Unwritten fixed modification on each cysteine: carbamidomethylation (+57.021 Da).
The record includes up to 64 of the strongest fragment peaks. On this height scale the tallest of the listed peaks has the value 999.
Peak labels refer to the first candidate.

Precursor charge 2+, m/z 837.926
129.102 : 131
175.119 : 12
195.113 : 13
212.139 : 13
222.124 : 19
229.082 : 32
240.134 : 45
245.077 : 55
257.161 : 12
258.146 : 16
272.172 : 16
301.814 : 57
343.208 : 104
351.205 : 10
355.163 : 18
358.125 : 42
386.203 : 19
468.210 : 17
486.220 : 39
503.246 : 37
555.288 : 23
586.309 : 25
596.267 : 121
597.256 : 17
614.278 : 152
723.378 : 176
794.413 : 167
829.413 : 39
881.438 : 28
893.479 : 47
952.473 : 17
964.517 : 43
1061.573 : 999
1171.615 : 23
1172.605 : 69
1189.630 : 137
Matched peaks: 175.119 = y1 +R, 272.172 = y2 +P, 343.208 = y3 +A, 555.288 = y5 +PD, 723.378 = y7 +PA, 794.413 = y8 +A, 893.479 = y9 +V, 964.517 = y10 +A, 1061.573 = y11 +P, 1189.630 = y12 +Q, 229.082 = b2 +[Acetyl]-AD, 358.125 = b3 +E, 486.220 = b4 +K, 614.278 = b5 +Q, 881.438 = b8 +PAV, 952.473 = b9 +A, 1171.615 = y12-18, 1172.605 = y12-17, 586.309 = y12-18^2, 468.210 = b4-18, 596.267 = b5-18, 597.256 = b5-17, 829.413 = parent-17^2, 240.134 = int APA, 245.077 = int DE, 257.161 = int KQ, 258.146 = int EK, 355.163 = int APDA, 386.203 = int EKQ
Leading candidate: [Acetyl]-ADEKQPAVAPAPDAPR [confident]
Molecular formula: C72H115N21O25
Matched intensity: 90%
Backbone bonds with an ion: 12 of 15
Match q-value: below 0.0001
Source protein: DUF895 domain membrane protein (SMACR_09175, A0A8S8ZHD4)
Position in protein: 2-17
Taxon: Sordaria macrospora
Order taken from the database: A1-D2, P10-A11, P12-D13

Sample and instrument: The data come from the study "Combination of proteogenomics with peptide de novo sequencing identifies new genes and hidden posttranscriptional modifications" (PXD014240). The material is from Sordaria macrospora. Sample details: strain: R19027 (wild type); genotype: wild type; genome: PRJNA391581; material: mycelium; time: 7 days; medium: BMM liquid medium; method: trypsin digestion, pH 8. Digestion was done with trypsin.